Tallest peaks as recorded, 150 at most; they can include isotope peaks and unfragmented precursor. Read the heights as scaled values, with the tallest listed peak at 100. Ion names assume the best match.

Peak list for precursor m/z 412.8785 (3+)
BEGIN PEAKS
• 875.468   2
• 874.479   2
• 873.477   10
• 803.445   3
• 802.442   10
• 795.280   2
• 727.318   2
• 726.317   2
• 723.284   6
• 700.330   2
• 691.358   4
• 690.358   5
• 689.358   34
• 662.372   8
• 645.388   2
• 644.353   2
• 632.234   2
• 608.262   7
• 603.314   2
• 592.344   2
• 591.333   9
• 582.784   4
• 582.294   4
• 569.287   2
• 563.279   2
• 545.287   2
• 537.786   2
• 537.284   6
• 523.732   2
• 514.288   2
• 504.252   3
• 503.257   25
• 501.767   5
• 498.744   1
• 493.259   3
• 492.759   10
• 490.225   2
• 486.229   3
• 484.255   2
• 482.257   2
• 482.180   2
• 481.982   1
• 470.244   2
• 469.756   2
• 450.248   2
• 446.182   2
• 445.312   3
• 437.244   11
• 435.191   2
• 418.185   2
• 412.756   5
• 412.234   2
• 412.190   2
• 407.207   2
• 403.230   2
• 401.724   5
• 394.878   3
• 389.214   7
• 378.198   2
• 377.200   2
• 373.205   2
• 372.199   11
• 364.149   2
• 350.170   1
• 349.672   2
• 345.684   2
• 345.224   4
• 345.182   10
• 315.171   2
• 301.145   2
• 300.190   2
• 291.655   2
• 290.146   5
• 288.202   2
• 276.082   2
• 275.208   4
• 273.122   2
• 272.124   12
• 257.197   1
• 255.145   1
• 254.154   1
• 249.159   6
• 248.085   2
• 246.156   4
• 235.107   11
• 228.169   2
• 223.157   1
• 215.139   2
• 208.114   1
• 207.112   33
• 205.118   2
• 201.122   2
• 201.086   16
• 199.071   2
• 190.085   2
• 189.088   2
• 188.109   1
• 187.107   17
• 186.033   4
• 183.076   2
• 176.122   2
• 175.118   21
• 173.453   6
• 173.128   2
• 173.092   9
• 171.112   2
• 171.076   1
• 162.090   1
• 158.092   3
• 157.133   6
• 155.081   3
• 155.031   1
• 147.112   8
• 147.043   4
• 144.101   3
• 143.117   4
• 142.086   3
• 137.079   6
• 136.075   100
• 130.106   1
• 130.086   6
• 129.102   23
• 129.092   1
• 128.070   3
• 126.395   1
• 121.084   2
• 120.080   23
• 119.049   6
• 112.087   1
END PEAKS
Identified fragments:
| m/z | ion |
|---|---|
| 175.118 | y(1) +R |
| 290.146 | y(2) +D |
| 389.214 | y(3) +V |
| 503.257 | y(4) +N |
| 689.358 | y(5) +K[+58.0055] |
| 345.182 | y(5)²⁺ |
| 802.442 | y(6) +I |
| 401.724 | y(6)²⁺ |
| 873.477 | y(7) +A |
| 437.244 | y(7)²⁺ |
| 501.767 | y(8)²⁺ +E |
| 537.284 | y(9)²⁺ +A |
| 235.107 | b(2) +YA |
| 364.149 | b(3) +E |
| 435.191 | b(4) +A |
| 158.092 | y(1)-NH3 |
| 273.122 | y(2)-NH3 |
| 486.229 | y(4)-NH3 |
| 492.759 | y(8)-H2O²⁺ |
| 207.112 | a(2) |
| 407.207 | precursor-NH3³⁺ |
| 173.092 | int(AE-CO) |
| 183.076 | int(AE-H2O) |
| 201.086 | int(AE) |
| 272.124 | int(AEA) |
| 300.190 | int(IK[+58.0055]) |
| 112.087 | immonium R-NH3 |
| 136.075 | immonium Y |
| 137.079 | immonium Y 13C |
| 176.122 | y(1) 13C |
| 208.114 | a(2) 13C |
| 345.684 | y(5)²⁺ 13C |
| 493.259 | y(8)-H2O²⁺ 13C |
| 537.786 | y(9)²⁺ 13C |
| 690.358 | y(5) 13C |
| 691.358 | y(5) 13C2 |
| 803.445 | y(6) 13C |
| 874.479 | y(7) 13C |
Leading candidate: YAEAIK[+58.0055]NVDR
ID confidence: 0.75

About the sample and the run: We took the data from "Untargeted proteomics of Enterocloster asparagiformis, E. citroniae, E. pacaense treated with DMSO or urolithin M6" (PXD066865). Sample details: material: cell lysate; treatment: vehicle (DMSO); time: 4 h. Proteins were digested with trypsin. Instrument of acquisition: Orbitrap Fusion.